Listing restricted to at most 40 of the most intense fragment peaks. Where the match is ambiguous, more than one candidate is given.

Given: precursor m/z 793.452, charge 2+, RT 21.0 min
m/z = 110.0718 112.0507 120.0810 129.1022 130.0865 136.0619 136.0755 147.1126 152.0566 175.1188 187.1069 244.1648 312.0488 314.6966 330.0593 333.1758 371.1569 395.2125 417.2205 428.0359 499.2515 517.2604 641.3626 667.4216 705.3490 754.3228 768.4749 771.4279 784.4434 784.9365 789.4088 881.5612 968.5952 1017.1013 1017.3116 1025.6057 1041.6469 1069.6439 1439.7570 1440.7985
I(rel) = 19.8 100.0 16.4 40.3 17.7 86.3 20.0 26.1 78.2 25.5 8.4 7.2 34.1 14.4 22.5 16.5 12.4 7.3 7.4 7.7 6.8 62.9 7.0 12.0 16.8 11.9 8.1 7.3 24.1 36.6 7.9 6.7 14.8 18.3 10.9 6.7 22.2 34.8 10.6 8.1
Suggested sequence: RGAIGVITLSTPSGEK
How sure: 90%
Formula: C68H120N20O23
Calculated monoisotopic mass: 1584.8835 Da
Explained intensity: 41%
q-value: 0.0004
Organism: Caulobacter vibrioides
Order taken from the database: R1-I7, P12-S13, G14-E15
Assignments:
147.1126	y1
333.1758	y3
517.2604	y5
705.3490	y7
667.4216	b7
768.4749	b8
881.5612	b9
968.5952	b10
1069.6439	b11
1439.7570	b15
129.1022	y1-18
130.0865	y1-17
499.2515	y5-18
1041.6469	a11
784.4434	precursor-18^2
784.9365	precursor-17^2
371.1569	int. PSGE

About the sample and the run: Sample organism: Caulobacter vibrioides NA1000. Recorded for this sample: strain: NA1000; material: cells; genotype: wild type; time: exponential phase; medium: PYE; extract: SCX fraction, IMAC phosphopeptide enrichment. The digesting enzyme was trypsin. Measured on Q Exactive (HCD).